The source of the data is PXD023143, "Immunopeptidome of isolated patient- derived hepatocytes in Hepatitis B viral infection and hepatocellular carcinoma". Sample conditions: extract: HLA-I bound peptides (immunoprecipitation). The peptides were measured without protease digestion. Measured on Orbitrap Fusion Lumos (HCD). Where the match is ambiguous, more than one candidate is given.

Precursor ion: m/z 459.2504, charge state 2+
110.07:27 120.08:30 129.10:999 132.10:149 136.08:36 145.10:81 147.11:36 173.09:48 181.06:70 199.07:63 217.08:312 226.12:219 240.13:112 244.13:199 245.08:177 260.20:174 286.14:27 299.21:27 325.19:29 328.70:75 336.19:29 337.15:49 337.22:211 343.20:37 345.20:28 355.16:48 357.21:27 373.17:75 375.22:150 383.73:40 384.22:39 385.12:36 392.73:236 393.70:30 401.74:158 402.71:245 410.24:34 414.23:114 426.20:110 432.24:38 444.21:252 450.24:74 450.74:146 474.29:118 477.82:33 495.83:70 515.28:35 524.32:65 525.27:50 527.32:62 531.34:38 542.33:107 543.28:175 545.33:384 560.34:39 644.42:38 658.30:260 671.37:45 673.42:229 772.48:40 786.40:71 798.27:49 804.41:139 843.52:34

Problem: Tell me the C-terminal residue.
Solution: Leucine or isoleucine [L/I].

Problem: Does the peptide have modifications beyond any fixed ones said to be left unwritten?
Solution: No, none.

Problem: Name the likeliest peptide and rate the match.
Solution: DEKAVDKL [confident]

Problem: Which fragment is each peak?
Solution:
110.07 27 ?
120.08 30 ?
129.10 999 ?
132.10 149 y1
136.08 36 ?
145.10 81 ?
147.11 36 ?
173.09 48 ?
181.06 70 ?
199.07 63 ?
217.08 312 a2
226.12 219 ?
240.13 112 ?
244.13 199 internal DK
245.08 177 b2
260.20 174 y2
286.14 27 internal AVD
299.21 27 internal KAV
325.19 29 ?
328.70 75 y6-17(2+)
336.19 29 ?
337.15 49 ?
337.22 211 y6(2+)
343.20 37 internal VDK
345.20 28 ?
355.16 48 b3-18
357.21 27 y3-18
373.17 75 b3
375.22 150 y3
383.73 40 ?
384.22 39 ?
385.12 36 ?
392.73 236 y7-18(2+)
393.70 30 b7(2+)
401.74 158 y7(2+)
402.71 245 ?
410.24 34 ?
414.23 114 internal KAVD
426.20 110 b4-18
432.24 38 ?
444.21 252 b4
450.24 74 precursor-18(2+)
450.74 146 precursor-17(2+)
474.29 118 y4
477.82 33 ?
495.83 70 ?
515.28 35 a5
524.32 65 ?
525.27 50 b5-18
527.32 62 y5-18
531.34 38 ?
542.33 107 ?
543.28 175 b5
545.33 384 y5
560.34 39 ?
644.42 38 ?
658.30 260 b6
671.37 45 ?
673.42 229 y6
772.48 40 ?
786.40 71 b7
798.27 49 ?
804.41 139 ?
843.52 34 ?